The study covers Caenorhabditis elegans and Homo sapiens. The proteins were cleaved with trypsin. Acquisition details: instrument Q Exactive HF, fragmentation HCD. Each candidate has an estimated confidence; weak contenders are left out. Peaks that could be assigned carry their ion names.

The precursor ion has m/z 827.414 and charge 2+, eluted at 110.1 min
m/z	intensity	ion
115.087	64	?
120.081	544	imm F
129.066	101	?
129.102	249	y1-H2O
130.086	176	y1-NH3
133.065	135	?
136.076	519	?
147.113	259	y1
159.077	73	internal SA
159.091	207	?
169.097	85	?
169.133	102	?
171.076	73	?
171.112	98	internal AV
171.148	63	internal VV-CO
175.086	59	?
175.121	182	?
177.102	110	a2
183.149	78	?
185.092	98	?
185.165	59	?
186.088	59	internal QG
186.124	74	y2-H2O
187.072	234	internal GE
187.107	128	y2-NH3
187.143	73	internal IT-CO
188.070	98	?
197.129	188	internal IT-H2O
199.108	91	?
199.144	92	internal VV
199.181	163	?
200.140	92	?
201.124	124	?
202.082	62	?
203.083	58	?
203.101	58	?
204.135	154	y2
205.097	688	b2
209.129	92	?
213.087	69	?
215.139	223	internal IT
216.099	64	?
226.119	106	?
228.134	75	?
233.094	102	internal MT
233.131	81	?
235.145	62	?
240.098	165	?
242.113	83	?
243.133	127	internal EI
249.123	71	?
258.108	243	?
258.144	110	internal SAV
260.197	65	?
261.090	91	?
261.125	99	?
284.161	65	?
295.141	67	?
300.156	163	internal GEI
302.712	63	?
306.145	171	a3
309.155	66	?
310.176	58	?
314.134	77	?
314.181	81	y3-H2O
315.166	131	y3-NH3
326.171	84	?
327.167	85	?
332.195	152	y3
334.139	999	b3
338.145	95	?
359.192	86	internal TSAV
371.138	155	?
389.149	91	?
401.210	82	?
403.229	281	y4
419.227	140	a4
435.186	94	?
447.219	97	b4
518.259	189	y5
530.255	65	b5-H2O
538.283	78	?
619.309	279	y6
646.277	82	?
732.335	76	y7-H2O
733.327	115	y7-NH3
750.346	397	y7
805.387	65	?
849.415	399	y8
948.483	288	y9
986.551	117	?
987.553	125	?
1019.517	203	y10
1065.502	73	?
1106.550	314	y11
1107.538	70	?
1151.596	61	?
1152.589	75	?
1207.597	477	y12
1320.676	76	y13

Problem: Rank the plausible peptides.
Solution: FGEITSAVVMTDAQGK - 0.99

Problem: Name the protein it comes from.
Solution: Polyadenylate-binding protein (pab-2, Q19579, Caenorhabditis elegans), residues 261 to 276.

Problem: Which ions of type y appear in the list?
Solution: y1, y2, y3, y4, y5, y6, y7, y8, y9, y10, y11, y12 and y13.

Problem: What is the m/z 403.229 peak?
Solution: The ion y4 accounts for m/z 403.229: the last 4 residues (AQGK), charge 1+.

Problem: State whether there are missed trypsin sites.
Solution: There are none.